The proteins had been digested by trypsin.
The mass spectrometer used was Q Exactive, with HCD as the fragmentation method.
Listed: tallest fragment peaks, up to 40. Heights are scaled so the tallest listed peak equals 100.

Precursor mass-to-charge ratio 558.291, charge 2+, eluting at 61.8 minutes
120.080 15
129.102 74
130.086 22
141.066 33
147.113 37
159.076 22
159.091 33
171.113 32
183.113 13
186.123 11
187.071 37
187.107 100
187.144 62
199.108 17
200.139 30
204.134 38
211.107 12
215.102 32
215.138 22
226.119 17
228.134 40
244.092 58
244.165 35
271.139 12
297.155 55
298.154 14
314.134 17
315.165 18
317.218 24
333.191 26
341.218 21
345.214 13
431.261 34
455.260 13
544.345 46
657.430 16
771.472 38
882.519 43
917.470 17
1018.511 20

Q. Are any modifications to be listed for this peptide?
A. No, none to report.

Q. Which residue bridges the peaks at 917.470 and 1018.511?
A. A residue mass of 101.048, that of threonine (T), matches the observed gap of 101.041.

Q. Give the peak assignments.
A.
m/z 129.102: y(1)-H2O
m/z 130.086: y(1)-NH3
m/z 147.113: y(1)
m/z 159.091: immonium W
m/z 171.113: a(2)
m/z 199.108: b(2)
m/z 314.134: b(3)
m/z 333.191: y(2)
m/z 917.470: y(7)
m/z 1018.511: y(8)

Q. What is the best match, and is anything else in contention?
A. PTDLENIWK (very high, 99%)

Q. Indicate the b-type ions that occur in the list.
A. b2 and b3.

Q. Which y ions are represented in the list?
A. y1, y2, y7 and y8.

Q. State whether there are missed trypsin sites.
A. Missed sites: 0.